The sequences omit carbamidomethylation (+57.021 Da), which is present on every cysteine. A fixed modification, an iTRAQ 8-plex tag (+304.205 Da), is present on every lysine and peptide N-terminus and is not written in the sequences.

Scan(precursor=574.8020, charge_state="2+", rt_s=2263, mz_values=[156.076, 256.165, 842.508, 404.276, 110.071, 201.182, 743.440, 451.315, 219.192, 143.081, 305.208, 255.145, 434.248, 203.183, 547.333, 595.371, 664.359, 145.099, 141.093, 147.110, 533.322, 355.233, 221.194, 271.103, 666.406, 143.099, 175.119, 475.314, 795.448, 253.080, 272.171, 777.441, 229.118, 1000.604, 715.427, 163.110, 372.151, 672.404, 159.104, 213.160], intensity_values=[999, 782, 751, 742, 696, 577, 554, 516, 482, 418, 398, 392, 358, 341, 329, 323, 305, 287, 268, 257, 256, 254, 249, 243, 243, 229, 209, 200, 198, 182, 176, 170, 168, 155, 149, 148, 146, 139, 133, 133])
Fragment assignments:
- 156.076: y1
- 271.103: y2
- 372.151: y3
- 404.276: b1
- 533.322: b2
- 664.359: b3
- 777.441: b4
- 110.071: immonium H
Assignment: VEMITDH [confident, 99%]
Modifications: only the fixed ones; Molecular formula: C42[13C]7H81N12[15N]O16S; Calculated monoisotopic mass: 1147.5850 Da; Mass error: +3.9 ppm; Explained intensity: 26%; Bond coverage: 6 of 6; Neutral mass: 1147.589 Da; Specificity: one end was not made by the enzyme; Order not fixed by the main ion series: none

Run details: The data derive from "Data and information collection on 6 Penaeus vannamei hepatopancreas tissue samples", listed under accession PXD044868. Species of origin: Penaeus vannamei. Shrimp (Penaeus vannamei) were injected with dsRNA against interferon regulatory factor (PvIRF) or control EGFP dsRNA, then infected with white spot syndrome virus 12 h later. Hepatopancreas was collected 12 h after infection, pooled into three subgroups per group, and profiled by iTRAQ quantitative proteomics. Sample details: material: hepatopancreas; treatment: white spot syndrome virus infection; time: 12 h post infection. The proteins had been digested by trypsin. Recorded on Q Exactive HF.